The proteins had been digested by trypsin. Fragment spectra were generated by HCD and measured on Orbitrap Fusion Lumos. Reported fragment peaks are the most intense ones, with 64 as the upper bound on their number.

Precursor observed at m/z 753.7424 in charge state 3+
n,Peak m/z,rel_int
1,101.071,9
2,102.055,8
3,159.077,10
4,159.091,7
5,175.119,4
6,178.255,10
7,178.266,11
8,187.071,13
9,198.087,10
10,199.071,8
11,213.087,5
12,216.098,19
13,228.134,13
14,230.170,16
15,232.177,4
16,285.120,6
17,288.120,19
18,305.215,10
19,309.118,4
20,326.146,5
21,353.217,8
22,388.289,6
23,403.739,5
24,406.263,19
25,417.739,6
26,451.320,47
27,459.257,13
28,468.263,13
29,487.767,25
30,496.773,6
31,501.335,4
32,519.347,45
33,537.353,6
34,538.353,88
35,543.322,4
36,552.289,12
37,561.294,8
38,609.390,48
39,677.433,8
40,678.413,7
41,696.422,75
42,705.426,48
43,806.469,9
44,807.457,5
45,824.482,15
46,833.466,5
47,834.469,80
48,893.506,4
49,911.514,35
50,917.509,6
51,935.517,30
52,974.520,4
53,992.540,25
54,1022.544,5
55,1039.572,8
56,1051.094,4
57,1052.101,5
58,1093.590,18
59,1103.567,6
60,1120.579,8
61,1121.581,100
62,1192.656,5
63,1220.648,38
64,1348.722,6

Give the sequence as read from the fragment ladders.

Precursor record: m/z 753.7424 | charge 3+ | neutral mass 2258.205 Da.

y-ion ladder, read starting at the C-terminus, from H2O plus a proton (19.018):
y1 451.320: +432.302 = K(+304.21)
y2 538.353: +87.033 = S
y3 609.390: +71.037 = A
y4 696.422: +87.032 = S
y5 824.482: +128.060 = Q
y6 911.514: +87.032 = S
y7 1039.572: +128.058 = Q
MH+ exceeds the last y ion by 1219.64, corresponding to residues not identified by this step

Reading the b ions from the N-terminus, with a proton (1.007) as the start:
b1 406.263: +405.256 = T with the terminal +304.21
b2 519.347: +113.084 = L/I
b3 705.426: +186.079 = W
b4 834.469: +129.043 = E
b5 935.517: +101.048 = T
b6 992.540: +57.023 = G
b7 1121.581: +129.041 = E
b8 1220.648: +99.067 = V

For the matched peptide, [TMTpro]-TLWETGEVQSQSASK[TMTpro], the calculated mass is 2258.204 Da. The mass differences alone cannot distinguish L from I.

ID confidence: very high
Peaks accounted for: 101.071 [imm Q], 102.055 [imm E], 159.077 [int. TG], 159.091 [imm W], 187.071 [int. GE], 198.087 [int. QS-H2O], 216.098 [int. QS], 228.134 [int. VQ], 288.120 [int. ETG], 305.215 [tag ion], 403.739 [y5-H2O++], 406.263 [b1+], 451.320 [y1+], 501.335 [b2-H2O+], 519.347 [b2+], 538.353 [y2+], 609.390 [y3+], 677.433 [a3+], 678.413 [y4-H2O+], 696.422 [y4+], 705.426 [b3+], 806.469 [y5-H2O+], 807.457 [y5-NH3+], 824.482 [y5+], 834.469 [b4+], 893.506 [y6-H2O+], 911.514 [y6+], 917.509 [b5-H2O+], 935.517 [b5+], 974.520 [b6-H2O+], 992.540 [b6+], 1022.544 [y7-NH3+], 1039.572 [y7+], 1093.590 [a7+], 1103.567 [b7-H2O+], 1121.581 [b7+], 1192.656 [a8+], 1220.648 [b8+]